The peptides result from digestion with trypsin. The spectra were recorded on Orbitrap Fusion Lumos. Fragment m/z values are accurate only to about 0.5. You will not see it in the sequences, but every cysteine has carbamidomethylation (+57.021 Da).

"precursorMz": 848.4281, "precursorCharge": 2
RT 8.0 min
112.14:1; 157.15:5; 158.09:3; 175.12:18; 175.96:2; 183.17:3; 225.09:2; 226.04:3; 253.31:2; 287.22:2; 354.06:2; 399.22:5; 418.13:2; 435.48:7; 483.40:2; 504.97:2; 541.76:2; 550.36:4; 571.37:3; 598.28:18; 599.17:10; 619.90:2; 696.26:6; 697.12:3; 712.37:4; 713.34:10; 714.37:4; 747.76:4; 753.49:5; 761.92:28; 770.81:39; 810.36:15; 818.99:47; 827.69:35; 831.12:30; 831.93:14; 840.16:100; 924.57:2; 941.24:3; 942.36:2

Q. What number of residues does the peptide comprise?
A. Residue count: 13.

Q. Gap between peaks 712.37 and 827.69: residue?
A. The residue matching the gap of 115.32 is aspartate (D), residue mass 115.03.

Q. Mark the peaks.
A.
m/z 175.12: y1 +R
m/z 598.28: y4 +YME
m/z 713.34: y5 +D
m/z 770.81: y12++
m/z 399.22: b3 +RIE
m/z 712.37: b6 +SLI
m/z 827.69: b7 +D
m/z 157.15: y1-H2O
m/z 287.22: y2-NH3
m/z 418.13: y3-NH3
m/z 696.26: y5-NH3
m/z 810.36: b7-NH3
m/z 571.37: a5
m/z 697.12: y5-NH3 isotope
m/z 714.37: y5 isotope

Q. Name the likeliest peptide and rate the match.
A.
  RIESLIDRDYMER (confident)

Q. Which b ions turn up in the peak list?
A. b3, b6 and b7.

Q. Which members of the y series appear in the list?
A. y1, y4, y5 and y12.

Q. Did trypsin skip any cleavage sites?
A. The peptide has 2, after R1 and R8.

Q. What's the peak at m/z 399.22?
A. That's b3 at m/z 399.22, in other words the first 3 residues (RIE), charge 1+.